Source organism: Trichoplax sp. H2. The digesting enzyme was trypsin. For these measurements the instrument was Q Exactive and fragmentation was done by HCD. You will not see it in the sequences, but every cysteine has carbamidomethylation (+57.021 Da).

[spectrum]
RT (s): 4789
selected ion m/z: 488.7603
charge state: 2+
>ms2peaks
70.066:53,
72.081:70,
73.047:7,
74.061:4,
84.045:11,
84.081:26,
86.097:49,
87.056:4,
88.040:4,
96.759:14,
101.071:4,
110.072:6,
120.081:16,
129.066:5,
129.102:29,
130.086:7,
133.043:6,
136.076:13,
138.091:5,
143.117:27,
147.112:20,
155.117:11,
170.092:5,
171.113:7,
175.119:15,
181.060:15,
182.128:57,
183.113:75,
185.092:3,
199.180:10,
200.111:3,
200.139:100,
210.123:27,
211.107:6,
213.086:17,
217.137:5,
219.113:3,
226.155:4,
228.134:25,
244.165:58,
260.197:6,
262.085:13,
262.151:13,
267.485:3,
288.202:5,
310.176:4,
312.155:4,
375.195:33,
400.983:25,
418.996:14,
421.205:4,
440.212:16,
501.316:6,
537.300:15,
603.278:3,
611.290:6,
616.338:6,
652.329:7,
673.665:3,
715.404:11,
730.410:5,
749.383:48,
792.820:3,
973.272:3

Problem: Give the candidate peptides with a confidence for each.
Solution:
1. QVPDVQYK (0.98)

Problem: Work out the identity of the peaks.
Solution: P immonium at 70.066, V immonium at 72.081, Q-NH3 immonium at 84.045, K-NH3 immonium at 84.081, D immonium at 88.040, a(1) at 101.071, y(1)-H2O at 129.102, y(1)-NH3 at 130.086, Y immonium at 136.076, y(1) at 147.112, internal PD-CO at 185.092, a(2) at 200.139, b(2)-H2O at 210.123, b(2)-NH3 at 211.107, internal PD at 213.086, b(2) at 228.134, y(2) at 310.176, internal VPD at 312.155, y(6)++ at 375.195, y(3)-NH3 at 421.205, b(4) at 440.212, y(4) at 537.300, internal PDVQY at 603.278, y(5) at 652.329, y(6) at 749.383

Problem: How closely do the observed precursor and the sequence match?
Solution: Calculated m/z: 488.7585; error: +3.6 ppm.